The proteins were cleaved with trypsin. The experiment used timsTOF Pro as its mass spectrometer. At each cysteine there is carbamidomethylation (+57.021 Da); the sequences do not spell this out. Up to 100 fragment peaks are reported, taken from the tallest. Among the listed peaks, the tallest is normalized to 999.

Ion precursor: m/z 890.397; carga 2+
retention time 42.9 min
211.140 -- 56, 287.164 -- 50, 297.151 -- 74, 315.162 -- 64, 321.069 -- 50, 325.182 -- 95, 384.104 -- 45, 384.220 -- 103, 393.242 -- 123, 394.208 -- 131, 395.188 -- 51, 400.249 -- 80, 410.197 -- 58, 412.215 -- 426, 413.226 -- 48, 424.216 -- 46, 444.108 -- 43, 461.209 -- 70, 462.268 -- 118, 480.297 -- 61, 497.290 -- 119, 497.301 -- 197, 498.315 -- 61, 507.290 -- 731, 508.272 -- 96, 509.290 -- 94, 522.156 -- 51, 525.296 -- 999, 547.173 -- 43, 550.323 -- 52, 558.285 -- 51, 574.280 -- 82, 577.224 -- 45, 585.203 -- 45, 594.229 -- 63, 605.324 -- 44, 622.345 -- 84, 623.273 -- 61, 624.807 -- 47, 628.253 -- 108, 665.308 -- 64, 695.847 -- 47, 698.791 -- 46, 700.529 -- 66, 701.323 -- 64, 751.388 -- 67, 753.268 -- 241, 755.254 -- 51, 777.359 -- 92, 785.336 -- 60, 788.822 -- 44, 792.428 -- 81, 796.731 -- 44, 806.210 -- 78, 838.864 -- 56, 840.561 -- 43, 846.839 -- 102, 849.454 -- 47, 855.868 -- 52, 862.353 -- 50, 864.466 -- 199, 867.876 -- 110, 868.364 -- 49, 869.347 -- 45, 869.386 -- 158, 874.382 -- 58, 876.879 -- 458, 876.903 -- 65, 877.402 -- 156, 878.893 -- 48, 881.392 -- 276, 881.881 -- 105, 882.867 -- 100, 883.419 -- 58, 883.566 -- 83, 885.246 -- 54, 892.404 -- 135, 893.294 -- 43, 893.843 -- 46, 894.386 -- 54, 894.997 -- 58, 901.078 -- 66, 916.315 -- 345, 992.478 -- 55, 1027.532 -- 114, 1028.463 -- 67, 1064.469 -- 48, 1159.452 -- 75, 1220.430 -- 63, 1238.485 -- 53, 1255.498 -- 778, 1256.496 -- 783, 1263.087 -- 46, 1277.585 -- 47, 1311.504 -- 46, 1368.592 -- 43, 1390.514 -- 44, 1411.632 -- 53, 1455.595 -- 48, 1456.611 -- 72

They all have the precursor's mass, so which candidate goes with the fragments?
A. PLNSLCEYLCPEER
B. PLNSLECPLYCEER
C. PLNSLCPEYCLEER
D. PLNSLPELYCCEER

D
Tally of matched b and y ions: 8 for A, 9 for B, 9 for C and 14 for D.

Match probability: 99%
Peak assignments: y5 753.27, y6 916.32, y9 1255.50, y9^2 628.25, y10 1368.59, y11 1455.60, y12^2 785.34, b2 211.14, b3 325.18, b4 412.22, b5 525.30, b6 622.35, b7 751.39, b8 864.47, b9 1027.53, y9-17 1238.49, b4-18 394.21, b4-17 395.19, b5-18 507.29, b5-17 508.27, b6-17 605.32, a4 384.22, a5 497.30, p-18^2 881.39, p-17^2 881.88, internal-LNS-18 297.15, internal-LNS 315.16, y9 13C 1256.50